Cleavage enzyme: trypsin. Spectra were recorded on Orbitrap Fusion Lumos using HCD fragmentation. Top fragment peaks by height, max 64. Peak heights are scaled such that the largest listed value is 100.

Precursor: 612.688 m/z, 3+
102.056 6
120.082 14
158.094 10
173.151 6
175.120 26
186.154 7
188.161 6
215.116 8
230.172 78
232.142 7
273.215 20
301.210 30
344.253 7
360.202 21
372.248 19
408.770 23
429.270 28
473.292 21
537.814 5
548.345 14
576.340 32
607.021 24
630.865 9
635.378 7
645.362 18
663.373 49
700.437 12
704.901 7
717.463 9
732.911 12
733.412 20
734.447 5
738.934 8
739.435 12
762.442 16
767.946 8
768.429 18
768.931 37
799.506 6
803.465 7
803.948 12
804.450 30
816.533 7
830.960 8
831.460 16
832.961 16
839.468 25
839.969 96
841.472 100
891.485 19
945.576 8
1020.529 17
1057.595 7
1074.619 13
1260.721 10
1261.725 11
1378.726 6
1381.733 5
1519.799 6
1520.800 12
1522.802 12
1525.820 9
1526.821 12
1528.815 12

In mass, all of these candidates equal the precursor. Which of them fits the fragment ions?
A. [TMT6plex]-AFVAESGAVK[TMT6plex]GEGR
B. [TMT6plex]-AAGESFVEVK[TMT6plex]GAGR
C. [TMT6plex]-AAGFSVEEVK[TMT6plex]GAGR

(C)

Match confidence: 0.99
Peak annotations:
- 230.172: cleaved tag
- 663.373: b5
- 576.340: b4
- 301.210: b1
- 429.270: b3
- 175.120: y1
- 408.770: y6^2
- 473.292: y7^2
- 360.202: y4
- 733.412: y12^2 13C
- 273.215: a1
- 891.485: b7
- 372.248: b2
- 768.429: y13^2
- 645.362: b5-H2O
- 1020.529: b8
- 762.442: b6
- 548.345: a4
- 120.082: imm(F)
- 1074.619: y8
- 739.435: b10^2 13C
- 732.911: y12^2
- 700.437: y5-NH3
- 1261.725: y10 13C
- 158.094: y1-NH3
- 1260.721: y10
- 717.463: y5
- 630.865: y10^2
- 215.116: y2-NH3
- 945.576: y7
- 738.934: b10^2
- 232.142: y2
- 344.253: a2
- 816.533: y6
- 635.378: a5
- 1057.595: y8-NH3
- 102.056: imm(E)
- 799.506: y6-NH3
- 734.447: a6
- 537.814: y8^2